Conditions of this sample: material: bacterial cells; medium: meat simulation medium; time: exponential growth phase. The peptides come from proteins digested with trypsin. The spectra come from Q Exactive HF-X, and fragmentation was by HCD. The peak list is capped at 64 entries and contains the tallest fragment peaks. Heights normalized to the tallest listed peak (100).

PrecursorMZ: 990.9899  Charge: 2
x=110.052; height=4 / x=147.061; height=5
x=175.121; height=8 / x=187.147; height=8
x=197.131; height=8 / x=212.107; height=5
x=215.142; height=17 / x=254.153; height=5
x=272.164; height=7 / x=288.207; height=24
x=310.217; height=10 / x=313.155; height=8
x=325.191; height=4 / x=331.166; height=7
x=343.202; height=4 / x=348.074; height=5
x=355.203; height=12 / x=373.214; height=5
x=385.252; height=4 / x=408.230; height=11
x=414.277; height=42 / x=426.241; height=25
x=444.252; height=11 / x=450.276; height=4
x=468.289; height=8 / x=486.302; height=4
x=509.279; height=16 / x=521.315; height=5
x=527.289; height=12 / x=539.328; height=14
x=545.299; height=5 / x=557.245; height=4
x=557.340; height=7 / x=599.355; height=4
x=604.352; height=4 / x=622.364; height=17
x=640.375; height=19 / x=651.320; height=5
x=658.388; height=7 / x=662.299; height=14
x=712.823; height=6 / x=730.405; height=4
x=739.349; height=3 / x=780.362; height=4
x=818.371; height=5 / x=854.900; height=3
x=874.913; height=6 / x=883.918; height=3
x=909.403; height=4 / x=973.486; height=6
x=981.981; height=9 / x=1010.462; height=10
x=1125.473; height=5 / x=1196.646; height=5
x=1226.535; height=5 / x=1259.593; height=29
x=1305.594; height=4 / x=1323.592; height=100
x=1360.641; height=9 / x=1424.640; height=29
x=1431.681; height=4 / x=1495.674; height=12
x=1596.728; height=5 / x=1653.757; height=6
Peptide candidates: {"ITIGTATPTDTEETM(ox)DIR": "99%"}
Modified residues: oxidation on M15 | Molecular formula: C81H137N21O34S | Calculated monoisotopic mass: 1979.9358 Da | Mass error: +14.9 ppm | Explained intensity: 67% | Protein: Cell shape-determining protein MreB (mbl, A0A1D2JY36) | Residues: 207-224 | Taxon: Brochothrix thermosphacta | Order not shown by the fragments: I1-T2, M15-D16
Explained peaks: 175.121 y1, 187.147 a2, 197.131 b2-H2O, 215.142 b2, 254.153 internal TIG-H2O, 272.164 internal TIG, 288.207 y2, 310.217 b3-H2O, 331.166 internal GTAT, 343.202 internal IGTA, 373.214 internal TIGT, 385.252 b4, 468.289 b5-H2O, 486.302 b5, 539.328 b6-H2O, 557.340 b6, 640.375 b7-H2O, 651.320 y5, 658.388 b7, 662.299 y11²⁺, 712.823 y12²⁺, 739.349 y13-H2O²⁺, 780.362 y6, 818.371 y15-H2O²⁺, 874.913 y16-H2O²⁺, 883.918 y16²⁺, 909.403 y7, 981.981 p-H2O²⁺, 1010.462 y8, 1125.473 y9, 1226.535 y10, 1259.593 y11-CH4SO, 1305.594 y11-H2O, 1323.592 y11, 1360.641 y12-CH4SO, 1424.640 y12, 1431.681 b14, 1495.674 y13, 1596.728 y14, 1653.757 y15